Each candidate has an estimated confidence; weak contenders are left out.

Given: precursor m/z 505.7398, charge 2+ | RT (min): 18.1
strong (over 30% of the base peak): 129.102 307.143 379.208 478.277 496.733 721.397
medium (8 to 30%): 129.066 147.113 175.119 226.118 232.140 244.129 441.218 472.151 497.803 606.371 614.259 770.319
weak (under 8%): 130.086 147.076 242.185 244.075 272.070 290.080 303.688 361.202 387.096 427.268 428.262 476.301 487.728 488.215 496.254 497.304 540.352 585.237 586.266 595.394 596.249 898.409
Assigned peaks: y1 = 175.119, y2 = 232.140, y3 = 379.208, y4 = 478.277, y5 = 606.371, y5²⁺ = 303.688, y6 = 721.397, y6²⁺ = 361.202, y7²⁺ = 441.218, b2 = 290.080, b2-H2O = 272.070, b3-H2O = 387.096, b5-H2O = 614.259, prec-H2O²⁺ = 496.733, internal DK = 244.129
Peptide: EC[Carbamidomethyl]DKVFGR
Assignment confidence: 0.99
Next best: none
Mods: carbamidomethylation on C2
Molecular formula: C42H67N13O14S
Theoretical neutral mass: 1009.4651 Da
Mass error: -0.1 ppm
Explained intensity: 58%
Backbone bonds with an ion: 7 of 7
Observed mass: 1009.465 Da

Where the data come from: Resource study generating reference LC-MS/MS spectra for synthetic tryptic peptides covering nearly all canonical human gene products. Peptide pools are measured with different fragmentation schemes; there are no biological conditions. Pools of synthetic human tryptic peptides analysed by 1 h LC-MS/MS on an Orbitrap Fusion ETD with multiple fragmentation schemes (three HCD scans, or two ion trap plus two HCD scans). The sample: run type: standard. Fragmentation = HCD. No biological sample was used; the peptides were synthesised.